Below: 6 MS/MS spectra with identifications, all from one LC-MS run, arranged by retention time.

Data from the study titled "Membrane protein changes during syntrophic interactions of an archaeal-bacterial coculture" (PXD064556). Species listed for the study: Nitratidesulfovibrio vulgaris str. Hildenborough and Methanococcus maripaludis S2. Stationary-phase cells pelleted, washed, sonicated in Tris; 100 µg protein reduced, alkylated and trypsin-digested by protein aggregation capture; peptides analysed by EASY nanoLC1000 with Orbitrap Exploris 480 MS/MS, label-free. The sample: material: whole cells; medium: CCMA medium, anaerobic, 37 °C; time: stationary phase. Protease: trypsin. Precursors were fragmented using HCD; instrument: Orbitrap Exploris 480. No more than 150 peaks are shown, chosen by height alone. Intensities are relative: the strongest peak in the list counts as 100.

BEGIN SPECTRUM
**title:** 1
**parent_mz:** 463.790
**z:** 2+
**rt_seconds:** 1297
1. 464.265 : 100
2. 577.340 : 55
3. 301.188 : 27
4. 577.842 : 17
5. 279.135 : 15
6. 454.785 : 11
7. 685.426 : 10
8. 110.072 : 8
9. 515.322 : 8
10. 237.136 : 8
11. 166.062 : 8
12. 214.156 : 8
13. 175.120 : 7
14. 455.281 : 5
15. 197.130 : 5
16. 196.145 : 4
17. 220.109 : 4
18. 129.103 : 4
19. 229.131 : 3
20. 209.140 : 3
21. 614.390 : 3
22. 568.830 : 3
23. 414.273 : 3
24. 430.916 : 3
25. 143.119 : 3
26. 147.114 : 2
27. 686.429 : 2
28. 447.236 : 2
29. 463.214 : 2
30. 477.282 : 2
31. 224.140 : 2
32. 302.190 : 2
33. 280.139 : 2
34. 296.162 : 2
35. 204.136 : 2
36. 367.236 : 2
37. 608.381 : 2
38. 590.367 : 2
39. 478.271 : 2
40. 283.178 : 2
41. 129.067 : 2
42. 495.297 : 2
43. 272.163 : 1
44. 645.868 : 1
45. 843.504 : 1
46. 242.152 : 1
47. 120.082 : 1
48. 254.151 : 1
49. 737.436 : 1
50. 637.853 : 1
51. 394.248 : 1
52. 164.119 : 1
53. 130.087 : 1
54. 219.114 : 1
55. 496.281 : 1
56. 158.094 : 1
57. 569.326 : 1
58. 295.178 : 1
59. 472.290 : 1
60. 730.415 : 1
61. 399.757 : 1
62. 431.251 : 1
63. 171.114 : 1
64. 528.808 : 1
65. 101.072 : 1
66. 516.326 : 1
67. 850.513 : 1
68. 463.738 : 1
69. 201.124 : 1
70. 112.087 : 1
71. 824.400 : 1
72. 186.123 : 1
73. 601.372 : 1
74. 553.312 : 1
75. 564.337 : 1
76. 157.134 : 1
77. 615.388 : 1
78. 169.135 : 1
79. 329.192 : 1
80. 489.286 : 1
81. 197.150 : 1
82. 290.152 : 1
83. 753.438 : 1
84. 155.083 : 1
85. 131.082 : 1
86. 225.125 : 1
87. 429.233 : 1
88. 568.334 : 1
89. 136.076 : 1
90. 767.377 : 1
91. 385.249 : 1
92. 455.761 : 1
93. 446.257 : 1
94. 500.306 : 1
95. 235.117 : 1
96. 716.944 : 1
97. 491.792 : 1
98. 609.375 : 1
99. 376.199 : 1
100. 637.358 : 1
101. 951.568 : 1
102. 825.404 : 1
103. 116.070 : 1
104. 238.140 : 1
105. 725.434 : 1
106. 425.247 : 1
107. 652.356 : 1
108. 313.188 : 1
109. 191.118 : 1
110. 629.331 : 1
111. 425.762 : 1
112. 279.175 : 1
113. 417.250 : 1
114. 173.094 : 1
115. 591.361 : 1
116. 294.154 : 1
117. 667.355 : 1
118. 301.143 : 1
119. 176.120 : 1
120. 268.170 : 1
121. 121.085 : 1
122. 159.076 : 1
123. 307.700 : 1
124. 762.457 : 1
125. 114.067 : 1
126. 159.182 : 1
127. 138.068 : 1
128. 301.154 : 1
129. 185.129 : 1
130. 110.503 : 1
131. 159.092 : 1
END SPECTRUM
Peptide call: QIAVTLPGK
Certainty: 99%
Other possibilities: n/a
Peak labels:
101.07  a1
129.10  y1-H2O
130.09  y1-NH3
147.11  y1
186.12  y2-H2O
204.14  y2
214.16  a2
224.14  b2-H2O
225.13  b2-NH3
242.15  b2
254.15  internal-AVT-H2O
272.16  internal-AVT
283.18  y3-H2O
295.18  b3-H2O
296.16  b3-NH3
301.19  y3
302.19  y3 13C
307.70  y6²⁺
313.19  b3
385.25  internal-IAVT
394.25  b4-H2O
399.76  y8²⁺
414.27  y4
454.79  parent-H2O²⁺
495.30  b5-H2O
496.28  b5-NH3
515.32  y5
516.33  y5 13C
608.38  b6-H2O
614.39  y6
615.39  y6 13C
685.43  y7
686.43  y7 13C
762.46  b8-H2O

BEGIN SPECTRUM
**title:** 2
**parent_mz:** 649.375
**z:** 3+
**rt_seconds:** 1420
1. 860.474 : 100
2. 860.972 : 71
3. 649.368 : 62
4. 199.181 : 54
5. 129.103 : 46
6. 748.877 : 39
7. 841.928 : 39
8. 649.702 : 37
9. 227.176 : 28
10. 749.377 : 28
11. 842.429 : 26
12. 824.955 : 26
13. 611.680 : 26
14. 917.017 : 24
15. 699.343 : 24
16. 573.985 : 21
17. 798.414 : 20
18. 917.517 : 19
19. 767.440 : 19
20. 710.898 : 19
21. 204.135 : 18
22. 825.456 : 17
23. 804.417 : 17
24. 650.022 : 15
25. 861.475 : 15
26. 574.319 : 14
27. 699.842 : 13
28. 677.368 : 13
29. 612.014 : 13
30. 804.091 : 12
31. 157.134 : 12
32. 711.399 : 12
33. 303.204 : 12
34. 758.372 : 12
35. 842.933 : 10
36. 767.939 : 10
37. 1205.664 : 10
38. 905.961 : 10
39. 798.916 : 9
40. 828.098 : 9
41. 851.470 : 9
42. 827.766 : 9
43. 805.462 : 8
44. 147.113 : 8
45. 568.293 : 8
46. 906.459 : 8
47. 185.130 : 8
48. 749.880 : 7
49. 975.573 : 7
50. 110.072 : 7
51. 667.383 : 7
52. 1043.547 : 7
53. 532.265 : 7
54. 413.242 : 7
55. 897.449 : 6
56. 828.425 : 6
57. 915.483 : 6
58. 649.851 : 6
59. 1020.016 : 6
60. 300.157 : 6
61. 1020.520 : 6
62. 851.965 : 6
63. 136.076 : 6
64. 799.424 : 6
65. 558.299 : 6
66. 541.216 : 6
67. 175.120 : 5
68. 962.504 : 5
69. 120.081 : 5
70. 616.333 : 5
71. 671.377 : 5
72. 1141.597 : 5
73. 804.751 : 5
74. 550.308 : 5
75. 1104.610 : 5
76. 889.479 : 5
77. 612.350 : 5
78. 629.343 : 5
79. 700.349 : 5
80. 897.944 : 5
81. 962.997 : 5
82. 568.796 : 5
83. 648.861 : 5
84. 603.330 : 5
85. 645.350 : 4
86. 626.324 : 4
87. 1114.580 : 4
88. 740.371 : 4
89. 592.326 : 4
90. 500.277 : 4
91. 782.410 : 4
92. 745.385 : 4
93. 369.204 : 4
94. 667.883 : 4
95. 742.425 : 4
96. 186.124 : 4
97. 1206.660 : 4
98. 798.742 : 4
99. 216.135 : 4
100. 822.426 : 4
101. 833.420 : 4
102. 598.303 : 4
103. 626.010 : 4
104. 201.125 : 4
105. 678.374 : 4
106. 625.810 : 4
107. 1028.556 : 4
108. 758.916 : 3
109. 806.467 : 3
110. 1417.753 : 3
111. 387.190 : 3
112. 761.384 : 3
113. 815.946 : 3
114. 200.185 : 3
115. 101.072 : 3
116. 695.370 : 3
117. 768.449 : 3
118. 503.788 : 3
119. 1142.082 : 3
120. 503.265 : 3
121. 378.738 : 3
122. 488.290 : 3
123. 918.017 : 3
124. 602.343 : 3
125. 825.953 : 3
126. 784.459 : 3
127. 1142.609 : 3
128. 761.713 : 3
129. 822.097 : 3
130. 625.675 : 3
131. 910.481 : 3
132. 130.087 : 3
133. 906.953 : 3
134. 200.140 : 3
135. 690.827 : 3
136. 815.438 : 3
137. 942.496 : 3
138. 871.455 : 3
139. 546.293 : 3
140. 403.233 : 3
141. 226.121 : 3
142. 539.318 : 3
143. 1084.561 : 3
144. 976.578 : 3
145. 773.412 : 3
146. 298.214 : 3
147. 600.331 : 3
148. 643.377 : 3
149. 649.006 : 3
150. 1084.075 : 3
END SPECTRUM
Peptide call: ILADLSKTEGIKGSMVVGK
Certainty: 99%
Other possibilities: n/a
Peak labels:
129.10  y1-H2O
130.09  y1-NH3
147.11  y1
186.12  y2-H2O
199.18  a2
200.19  a2 13C
201.13  internal-LS
204.14  y2
216.14  internal-SK
227.18  b2
298.21  b3
300.16  internal-LAD
303.20  y3
387.19  internal-ADLS
403.23  y8²⁺
413.24  b4
488.29  y10²⁺
550.31  y16³⁺
573.99  y17³⁺
574.32  y17³⁺ 13C
603.33  y12²⁺
611.68  y18³⁺
612.01  y18³⁺ 13C
612.35  y18³⁺ 13C2
643.38  parent-H2O³⁺
667.38  y13²⁺
667.88  y13²⁺ 13C
677.37  y7
678.37  y7 13C
710.90  y14²⁺
711.40  y14²⁺ 13C
767.44  y15²⁺
767.94  y15²⁺ 13C
805.46  y8
806.47  y8 13C
824.96  y16²⁺
825.46  y16²⁺ 13C
825.95  y16²⁺ 13C2
851.47  y17-H2O²⁺
851.97  y17-H2O²⁺ 13C
860.47  y17²⁺
860.97  y17²⁺ 13C
861.48  y17²⁺ 13C2
917.02  y18²⁺
917.52  y18²⁺ 13C
918.02  y18²⁺ 13C2
975.57  y10
976.58  y10 13C
1104.61  y11
1205.66  y12
1206.66  y12 13C
Probably mixed in: LAKDKDIQSVVFDRNGYLYHGR, charge 4, m/z 649.35; its peaks: y1 175.12, b2 185.13, y4 532.27, y5 645.35, b6 671.38, b7 784.46

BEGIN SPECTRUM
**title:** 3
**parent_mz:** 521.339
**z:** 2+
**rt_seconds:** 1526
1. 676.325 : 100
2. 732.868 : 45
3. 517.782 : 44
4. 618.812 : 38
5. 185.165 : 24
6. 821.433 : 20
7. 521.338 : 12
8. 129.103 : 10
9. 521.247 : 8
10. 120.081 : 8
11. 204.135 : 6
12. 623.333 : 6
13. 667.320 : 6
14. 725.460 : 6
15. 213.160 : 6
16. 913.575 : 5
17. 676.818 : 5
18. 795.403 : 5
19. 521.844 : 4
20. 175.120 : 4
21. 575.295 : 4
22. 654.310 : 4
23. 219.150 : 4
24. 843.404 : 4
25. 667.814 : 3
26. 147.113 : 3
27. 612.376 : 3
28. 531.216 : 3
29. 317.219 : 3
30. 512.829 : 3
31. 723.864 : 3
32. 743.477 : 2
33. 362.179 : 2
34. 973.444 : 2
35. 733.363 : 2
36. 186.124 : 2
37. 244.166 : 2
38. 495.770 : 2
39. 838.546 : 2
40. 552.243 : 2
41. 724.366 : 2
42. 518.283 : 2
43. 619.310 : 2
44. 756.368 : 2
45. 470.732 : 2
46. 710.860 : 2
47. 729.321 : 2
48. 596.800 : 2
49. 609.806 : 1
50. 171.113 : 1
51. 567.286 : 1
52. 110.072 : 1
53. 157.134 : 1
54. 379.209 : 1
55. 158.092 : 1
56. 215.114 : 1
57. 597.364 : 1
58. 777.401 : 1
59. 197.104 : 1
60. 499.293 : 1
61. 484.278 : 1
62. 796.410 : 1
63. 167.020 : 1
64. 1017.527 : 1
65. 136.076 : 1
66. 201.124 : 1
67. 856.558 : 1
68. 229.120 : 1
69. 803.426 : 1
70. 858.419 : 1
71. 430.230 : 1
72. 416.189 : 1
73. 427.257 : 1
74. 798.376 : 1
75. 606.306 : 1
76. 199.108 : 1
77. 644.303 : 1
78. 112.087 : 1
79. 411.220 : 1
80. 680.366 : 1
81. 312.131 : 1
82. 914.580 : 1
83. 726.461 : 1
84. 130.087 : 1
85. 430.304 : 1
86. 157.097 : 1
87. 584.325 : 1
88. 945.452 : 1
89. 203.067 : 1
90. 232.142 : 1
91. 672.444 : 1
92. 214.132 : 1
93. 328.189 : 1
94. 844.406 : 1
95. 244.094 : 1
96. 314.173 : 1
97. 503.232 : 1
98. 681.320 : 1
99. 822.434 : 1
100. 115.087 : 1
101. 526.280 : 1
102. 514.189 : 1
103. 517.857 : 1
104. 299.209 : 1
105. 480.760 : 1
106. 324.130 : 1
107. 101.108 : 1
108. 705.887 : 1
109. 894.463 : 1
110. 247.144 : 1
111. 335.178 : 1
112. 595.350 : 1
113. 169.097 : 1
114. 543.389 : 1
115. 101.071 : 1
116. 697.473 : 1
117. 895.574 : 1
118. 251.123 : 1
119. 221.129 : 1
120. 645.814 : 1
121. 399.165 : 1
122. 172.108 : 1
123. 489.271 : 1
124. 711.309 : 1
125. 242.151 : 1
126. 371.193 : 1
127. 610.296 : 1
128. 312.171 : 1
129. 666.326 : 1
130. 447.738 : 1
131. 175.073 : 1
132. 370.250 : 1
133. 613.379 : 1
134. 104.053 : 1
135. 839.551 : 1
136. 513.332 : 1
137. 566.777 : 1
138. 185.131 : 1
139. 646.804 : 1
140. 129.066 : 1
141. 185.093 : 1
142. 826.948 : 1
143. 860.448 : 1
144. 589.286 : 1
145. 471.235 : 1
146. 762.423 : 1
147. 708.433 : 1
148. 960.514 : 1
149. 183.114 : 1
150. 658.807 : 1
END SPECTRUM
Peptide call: KGIAEIIIGK
Certainty: 90%
Other possibilities: n/a
Peak labels:
101.11  a1
129.10  y1-H2O
130.09  y1-NH3
147.11  y1
169.10  b2-NH3
186.12  b2
204.14  y2
299.21  b3
317.22  y3
370.25  b4
430.30  y4
499.29  b5
512.83  parent-NH3²⁺
513.33  parent-NH3²⁺ 13C
521.34  parent²⁺
521.84  parent²⁺ 13C
543.39  y5
595.35  b6-NH3
612.38  b6
613.38  b6 13C
708.43  b7-NH3
725.46  b7
726.46  b7 13C
743.48  y7
838.55  b8
839.55  b8 13C
856.56  y8
895.57  b9
913.58  y9
914.58  y9 13C
Probably mixed in: VLDSDGRPTPFFGR, charge 3, m/z 521.94; its peaks: y1 175.12, b2 213.16, y2 232.14, b3 328.19, y3 379.21, y4 526.28, y5 623.33, y7 821.43

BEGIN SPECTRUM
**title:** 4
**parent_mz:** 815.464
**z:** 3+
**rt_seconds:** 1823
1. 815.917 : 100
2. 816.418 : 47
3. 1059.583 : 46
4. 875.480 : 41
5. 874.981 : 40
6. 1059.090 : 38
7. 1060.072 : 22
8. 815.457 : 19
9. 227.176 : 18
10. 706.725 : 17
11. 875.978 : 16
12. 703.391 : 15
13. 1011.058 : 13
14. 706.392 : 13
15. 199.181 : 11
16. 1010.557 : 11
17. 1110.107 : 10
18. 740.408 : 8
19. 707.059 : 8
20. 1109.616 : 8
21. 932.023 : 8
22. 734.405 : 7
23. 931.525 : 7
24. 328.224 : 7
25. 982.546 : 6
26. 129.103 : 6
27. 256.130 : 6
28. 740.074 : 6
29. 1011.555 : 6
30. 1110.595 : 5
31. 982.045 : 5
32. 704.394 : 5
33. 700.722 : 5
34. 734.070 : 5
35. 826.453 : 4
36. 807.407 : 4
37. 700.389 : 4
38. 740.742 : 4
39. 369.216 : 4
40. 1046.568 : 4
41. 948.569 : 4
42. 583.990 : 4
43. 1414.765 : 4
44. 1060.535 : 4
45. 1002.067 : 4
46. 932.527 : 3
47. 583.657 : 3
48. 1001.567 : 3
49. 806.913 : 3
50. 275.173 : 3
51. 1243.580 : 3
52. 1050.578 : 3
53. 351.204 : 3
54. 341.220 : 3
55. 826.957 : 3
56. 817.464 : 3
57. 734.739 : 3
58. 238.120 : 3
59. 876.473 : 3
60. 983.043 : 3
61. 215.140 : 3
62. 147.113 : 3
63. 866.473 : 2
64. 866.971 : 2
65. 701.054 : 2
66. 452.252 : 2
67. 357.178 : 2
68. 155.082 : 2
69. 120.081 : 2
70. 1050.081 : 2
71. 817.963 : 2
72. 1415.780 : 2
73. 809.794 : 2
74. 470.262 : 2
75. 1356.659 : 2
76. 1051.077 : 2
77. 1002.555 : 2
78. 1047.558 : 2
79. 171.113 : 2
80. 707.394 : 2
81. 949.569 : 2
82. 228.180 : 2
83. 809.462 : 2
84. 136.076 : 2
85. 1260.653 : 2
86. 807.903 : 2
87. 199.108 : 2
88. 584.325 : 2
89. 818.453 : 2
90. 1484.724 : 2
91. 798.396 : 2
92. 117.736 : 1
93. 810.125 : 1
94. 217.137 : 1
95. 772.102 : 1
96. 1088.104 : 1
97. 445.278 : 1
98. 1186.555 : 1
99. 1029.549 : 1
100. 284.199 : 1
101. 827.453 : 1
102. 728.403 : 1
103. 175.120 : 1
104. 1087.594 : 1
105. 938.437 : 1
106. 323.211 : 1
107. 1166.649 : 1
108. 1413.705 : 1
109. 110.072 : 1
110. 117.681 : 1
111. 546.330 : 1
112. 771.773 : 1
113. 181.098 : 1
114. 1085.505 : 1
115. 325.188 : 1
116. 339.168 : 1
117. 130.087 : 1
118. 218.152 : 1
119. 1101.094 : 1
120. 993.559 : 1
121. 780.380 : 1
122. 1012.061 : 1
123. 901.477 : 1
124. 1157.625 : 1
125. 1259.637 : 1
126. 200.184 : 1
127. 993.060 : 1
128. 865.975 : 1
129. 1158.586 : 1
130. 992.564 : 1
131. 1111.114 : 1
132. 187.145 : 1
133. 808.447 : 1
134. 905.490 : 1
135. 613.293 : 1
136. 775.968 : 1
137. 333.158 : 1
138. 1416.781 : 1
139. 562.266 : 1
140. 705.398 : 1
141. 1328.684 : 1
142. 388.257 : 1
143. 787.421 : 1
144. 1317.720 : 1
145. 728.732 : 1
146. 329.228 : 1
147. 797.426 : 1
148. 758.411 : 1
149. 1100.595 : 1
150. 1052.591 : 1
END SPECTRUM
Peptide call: ILTPGTLPPQIRPIEDKRVWD
Certainty: 90%
Other possibilities: n/a
Peak labels:
155.08  internal-PG
171.11  internal-TP-CO
181.10  internal-TP-H2O
187.15  internal-LT-CO
199.11  internal-TP
199.18  a2
200.18  a2 13C
215.14  internal-LT
227.18  b2
228.18  b2 13C
238.12  internal-TPG-H2O
256.13  internal-TPG
328.22  b3
329.23  b3 13C
357.18  internal-TPGT
369.22  internal-LTPG
703.39  y5
704.39  y5 13C
705.40  y5 13C2
706.39  y18³⁺
706.73  y18³⁺ 13C
707.06  y18³⁺ 13C2
707.39  y18³⁺ 13C3
740.07  y19³⁺
740.41  y19³⁺ 13C
740.74  y19³⁺ 13C2
809.46  parent-H2O³⁺
809.79  parent-H2O³⁺ 13C
810.13  parent-H2O³⁺ 13C2
826.45  y13²⁺
826.96  y13²⁺ 13C
827.45  y13²⁺ 13C2
865.98  y14-H2O²⁺
866.47  y14-NH3²⁺
866.97  y14-NH3²⁺ 13C
874.98  y14²⁺
875.48  y14²⁺ 13C
875.98  y14²⁺ 13C2
876.47  y14²⁺ 13C3
931.53  y15²⁺
932.02  y15²⁺ 13C
932.53  y15²⁺ 13C2
982.05  y16²⁺
982.55  y16²⁺ 13C
983.04  y16²⁺ 13C2
1001.57  b10-NH3
1010.56  y17²⁺
1011.06  y17²⁺ 13C
1011.56  y17²⁺ 13C2
1012.06  y17²⁺ 13C3
1050.08  y18-H2O²⁺
1050.58  y18-H2O²⁺ 13C
1051.08  y18-H2O²⁺ 13C2
1059.09  y18²⁺
1059.58  y18²⁺ 13C
1100.60  y19-H2O²⁺
1101.09  y19-H2O²⁺ 13C
1109.62  y19²⁺
Probably mixed in: RFEEAFGTFTGLGAK, charge 2, m/z 815.92; its peaks: y1 147.11, y2 218.15, y3 275.17, y4 388.26, y5 445.28, y6 546.33, b4 562.27, b8 938.44, b9 1085.51, b10 1186.56, b11 1243.58, b12 1356.66, b14 1484.72

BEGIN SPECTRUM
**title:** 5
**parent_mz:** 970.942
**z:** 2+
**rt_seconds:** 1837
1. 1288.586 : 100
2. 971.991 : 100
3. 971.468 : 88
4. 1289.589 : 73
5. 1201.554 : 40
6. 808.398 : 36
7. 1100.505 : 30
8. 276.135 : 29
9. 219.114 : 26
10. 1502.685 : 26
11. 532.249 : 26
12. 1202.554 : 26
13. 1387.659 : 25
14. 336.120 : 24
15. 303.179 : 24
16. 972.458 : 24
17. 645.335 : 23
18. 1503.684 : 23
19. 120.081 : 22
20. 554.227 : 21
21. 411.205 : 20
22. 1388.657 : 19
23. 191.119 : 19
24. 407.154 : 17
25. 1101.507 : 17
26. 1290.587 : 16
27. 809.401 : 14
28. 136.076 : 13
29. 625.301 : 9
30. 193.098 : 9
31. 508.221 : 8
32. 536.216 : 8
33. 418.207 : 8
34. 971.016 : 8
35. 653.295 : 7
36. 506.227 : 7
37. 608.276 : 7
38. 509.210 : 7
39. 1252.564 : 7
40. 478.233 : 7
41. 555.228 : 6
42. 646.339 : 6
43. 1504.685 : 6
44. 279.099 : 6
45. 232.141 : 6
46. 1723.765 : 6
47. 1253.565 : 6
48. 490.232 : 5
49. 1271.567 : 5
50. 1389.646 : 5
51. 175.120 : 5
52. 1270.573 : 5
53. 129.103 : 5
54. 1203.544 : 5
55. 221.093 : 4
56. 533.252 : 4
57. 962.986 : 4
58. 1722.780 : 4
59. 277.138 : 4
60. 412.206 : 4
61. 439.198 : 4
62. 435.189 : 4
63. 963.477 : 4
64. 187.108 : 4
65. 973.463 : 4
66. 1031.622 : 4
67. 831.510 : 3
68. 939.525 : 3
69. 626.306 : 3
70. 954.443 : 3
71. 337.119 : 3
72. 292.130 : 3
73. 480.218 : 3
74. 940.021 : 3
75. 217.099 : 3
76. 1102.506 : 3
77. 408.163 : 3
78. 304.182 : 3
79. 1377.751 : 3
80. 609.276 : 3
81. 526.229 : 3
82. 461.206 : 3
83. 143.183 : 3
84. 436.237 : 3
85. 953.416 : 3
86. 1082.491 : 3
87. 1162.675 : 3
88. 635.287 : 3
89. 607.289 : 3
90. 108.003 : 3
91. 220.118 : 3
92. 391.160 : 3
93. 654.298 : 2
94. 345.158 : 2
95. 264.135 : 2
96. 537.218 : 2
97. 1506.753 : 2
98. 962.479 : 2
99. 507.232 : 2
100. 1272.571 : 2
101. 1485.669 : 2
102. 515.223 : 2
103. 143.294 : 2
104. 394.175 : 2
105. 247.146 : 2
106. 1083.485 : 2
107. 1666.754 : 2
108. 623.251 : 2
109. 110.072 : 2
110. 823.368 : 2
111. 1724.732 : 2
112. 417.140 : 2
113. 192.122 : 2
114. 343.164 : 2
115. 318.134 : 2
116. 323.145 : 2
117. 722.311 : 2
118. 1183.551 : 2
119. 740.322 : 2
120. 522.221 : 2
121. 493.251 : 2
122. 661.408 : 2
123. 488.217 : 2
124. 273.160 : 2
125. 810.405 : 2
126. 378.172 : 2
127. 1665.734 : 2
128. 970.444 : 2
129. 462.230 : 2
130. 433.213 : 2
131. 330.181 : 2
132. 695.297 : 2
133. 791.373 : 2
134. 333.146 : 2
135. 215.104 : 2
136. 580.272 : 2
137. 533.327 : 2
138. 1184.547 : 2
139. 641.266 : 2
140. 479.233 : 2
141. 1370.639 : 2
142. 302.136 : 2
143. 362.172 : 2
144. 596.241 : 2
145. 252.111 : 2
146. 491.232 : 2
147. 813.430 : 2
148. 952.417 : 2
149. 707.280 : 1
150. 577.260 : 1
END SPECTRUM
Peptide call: FAGYDVSTEYYINDAGR
Certainty: 99%
Other possibilities: n/a
Peak labels:
120.08  imm. F
136.08  imm. Y
175.12  y1
187.11  internal-VS
191.12  a2
192.12  a2 13C
193.10  internal-GY-CO
215.10  internal-DV
219.11  b2
220.12  b2 13C
221.09  internal-GY
232.14  y2
276.14  b3
277.14  b3 13C
279.10  internal-YD
292.13  internal-AGY
302.14  internal-DVS
303.18  y3
304.18  y3 13C
336.12  internal-GYD
343.16  internal-IND
411.21  a4
412.21  a4 13C
418.21  y4
435.19  internal-GYDV
439.20  b4
506.23  internal-YIND
507.23  internal-YIND 13C
515.22  y5-NH3
526.23  a5
532.25  y5
533.25  y5 13C
536.22  b5-H2O
537.22  b5-H2O 13C
554.23  b5
555.23  b5 13C
625.30  a6
626.31  a6 13C
635.29  b6-H2O
645.34  y6
646.34  y6 13C
653.30  b6
654.30  b6 13C
722.31  b7-H2O
740.32  b7
791.37  y7-NH3
808.40  y7
809.40  y7 13C
810.41  y7 13C2
823.37  b8-H2O
952.42  b9-H2O
954.44  y8-NH3
1082.49  y9-H2O
1083.49  y9-H2O 13C
1100.51  y9
1101.51  y9 13C
1102.51  y9 13C2
1183.55  y10-H2O
1184.55  y10-H2O 13C
1201.55  y10
1202.55  y10 13C
1270.57  y11-H2O
1271.57  y11-NH3
1272.57  y11-NH3 13C
1288.59  y11
1289.59  y11 13C
1290.59  y11 13C2
1370.64  y12-NH3
1387.66  y12
1388.66  y12 13C
1502.69  y13
1503.68  y13 13C
1504.69  y13 13C2
1665.73  y14
1722.78  y15

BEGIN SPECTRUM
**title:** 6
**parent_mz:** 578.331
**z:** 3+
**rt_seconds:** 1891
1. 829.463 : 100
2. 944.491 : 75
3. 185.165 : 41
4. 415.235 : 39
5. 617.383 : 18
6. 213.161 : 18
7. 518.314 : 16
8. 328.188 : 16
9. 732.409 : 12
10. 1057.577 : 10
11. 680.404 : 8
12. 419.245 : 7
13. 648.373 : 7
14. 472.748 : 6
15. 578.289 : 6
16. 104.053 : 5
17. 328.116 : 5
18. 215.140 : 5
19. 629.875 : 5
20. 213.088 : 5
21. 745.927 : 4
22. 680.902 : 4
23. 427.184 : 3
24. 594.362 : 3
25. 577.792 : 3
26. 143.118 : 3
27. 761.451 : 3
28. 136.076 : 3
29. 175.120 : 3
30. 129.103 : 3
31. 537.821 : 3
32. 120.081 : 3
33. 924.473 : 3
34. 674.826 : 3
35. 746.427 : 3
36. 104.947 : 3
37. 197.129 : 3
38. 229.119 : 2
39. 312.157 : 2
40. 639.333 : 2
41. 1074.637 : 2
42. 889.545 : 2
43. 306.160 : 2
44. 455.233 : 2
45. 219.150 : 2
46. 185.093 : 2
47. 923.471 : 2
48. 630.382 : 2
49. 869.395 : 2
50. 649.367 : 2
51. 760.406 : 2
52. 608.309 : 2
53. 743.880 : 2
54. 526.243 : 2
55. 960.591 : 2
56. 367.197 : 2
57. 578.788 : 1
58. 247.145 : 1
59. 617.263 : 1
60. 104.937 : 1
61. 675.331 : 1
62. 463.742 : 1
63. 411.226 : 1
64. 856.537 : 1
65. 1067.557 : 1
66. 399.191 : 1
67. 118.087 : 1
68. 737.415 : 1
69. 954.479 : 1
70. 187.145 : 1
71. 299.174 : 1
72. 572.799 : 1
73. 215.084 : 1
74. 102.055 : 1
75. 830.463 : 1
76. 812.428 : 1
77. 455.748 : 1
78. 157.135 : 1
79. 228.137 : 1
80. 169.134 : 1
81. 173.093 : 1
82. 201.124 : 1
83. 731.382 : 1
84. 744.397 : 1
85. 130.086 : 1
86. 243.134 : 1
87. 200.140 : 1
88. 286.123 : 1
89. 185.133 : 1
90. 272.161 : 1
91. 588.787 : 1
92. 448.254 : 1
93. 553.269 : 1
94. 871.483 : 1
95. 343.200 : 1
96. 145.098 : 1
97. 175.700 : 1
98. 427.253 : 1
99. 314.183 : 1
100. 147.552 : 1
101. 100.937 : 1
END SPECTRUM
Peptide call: ELMTAINAKIPALGYK
Certainty: 90%
Other possibilities: n/a
Peak labels:
102.06  a1
104.05  imm. M
129.10  y1-H2O
130.09  y1-NH3
136.08  imm. Y
215.14  a2
243.13  b2
367.20  y3
537.82  y10²⁺
594.36  y11²⁺
629.88  y12²⁺
630.38  y12²⁺ 13C
648.37  y6
680.40  y13²⁺
680.90  y13²⁺ 13C
737.42  y14-NH3²⁺
745.93  y14²⁺
746.43  y14²⁺ 13C
761.45  y7
889.55  y8
960.59  y9
1074.64  y10
Probably mixed in: VLDPDVVLMR, charge 2, m/z 578.83; its peaks: y1 175.12, b2 213.16, y2 306.16, b3 328.19, y3 419.25, y4 518.31, y5 617.38, b6 639.33, y6 732.41, y7 829.46, y8 944.49, y9 1057.58